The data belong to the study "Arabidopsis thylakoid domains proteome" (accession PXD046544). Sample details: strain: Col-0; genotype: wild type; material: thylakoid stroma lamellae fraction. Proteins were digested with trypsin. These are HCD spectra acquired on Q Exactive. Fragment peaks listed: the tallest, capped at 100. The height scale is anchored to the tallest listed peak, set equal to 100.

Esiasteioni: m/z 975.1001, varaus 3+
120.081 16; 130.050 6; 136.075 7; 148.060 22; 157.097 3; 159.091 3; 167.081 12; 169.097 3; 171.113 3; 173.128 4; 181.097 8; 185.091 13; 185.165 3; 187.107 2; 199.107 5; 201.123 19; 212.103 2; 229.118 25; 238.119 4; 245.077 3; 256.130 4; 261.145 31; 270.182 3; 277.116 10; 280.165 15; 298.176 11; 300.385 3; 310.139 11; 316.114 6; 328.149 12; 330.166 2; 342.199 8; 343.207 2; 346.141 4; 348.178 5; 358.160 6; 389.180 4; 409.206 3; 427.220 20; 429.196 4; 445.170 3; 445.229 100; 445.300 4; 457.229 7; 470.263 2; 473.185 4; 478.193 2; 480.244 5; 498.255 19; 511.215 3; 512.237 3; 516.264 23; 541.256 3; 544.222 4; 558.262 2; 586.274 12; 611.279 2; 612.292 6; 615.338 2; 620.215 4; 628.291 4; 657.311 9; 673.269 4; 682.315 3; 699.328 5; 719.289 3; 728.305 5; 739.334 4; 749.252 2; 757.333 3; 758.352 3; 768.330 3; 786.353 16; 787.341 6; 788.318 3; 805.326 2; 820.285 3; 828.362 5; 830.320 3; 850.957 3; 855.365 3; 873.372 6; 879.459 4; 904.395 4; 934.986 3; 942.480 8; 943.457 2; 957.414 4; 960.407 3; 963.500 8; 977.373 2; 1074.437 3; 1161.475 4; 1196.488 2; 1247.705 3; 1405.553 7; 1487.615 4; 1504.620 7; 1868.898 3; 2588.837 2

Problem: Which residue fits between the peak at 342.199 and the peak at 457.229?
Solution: The interval measures 115.030 and matches aspartate (D), residue mass 115.027.

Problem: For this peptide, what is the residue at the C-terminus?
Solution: Glutamate, symbol E.

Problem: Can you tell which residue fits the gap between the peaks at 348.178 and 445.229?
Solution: A difference of 97.051 is observed; it matches proline (P), residue mass 97.053.

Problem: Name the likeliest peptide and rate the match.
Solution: DLLDEAESSNSEDVFESNPTEVAPSLE (99%)

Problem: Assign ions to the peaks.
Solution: 120.081: Imm-F, 130.050: y(1)-H2O, 148.060: y(1), 157.097: PS-CO internal, 167.081: PS-H2O internal, 169.097: AP internal, 171.113: VA internal, 181.097: PT-H2O internal, 185.091: PS internal, 199.107: PT internal, 201.123: a(2), 212.103: NP internal, 229.118: b(2), 238.119: APS-H2O internal, 245.077: DE internal, 256.130: APS internal, 261.145: y(2), 277.116: FE internal, 280.165: PSL-H2O internal, 298.176: PSL internal, 310.139: PTE-H2O internal, 316.114: DEA internal, 328.149: PTE internal, 330.166: y(3)-H2O, 342.199: b(3), 348.178: y(3), 358.160: LDE internal, 427.220: y(4)-H2O, 429.196: LDEA internal, 445.229: y(4), 457.229: b(4), 478.193: FESN internal, 498.255: y(5)-H2O, 516.264: y(5), 586.274: b(5), 615.338: y(6), 657.311: b(6), 758.352: a(7), 768.330: b(7)-H2O, 786.353: b(7), 855.365: b(8)-H2O, 873.372: b(8), 942.480: y(9), 960.407: b(9), 1074.437: b(10), 1161.475: b(11), 1405.553: b(13), 1487.615: b(14)-NH3, 1504.620: b(14)

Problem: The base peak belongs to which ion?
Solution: Ion: y(4). m/z: 445.229. Corresponds to the last 4 residues (PSLE), charge 1+.

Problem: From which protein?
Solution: (thale cress) hypothetical protein (AT9943_LOCUS5426, A0A7G2E4E8), residues 570 to 596; number of other genes with the same peptide: 2.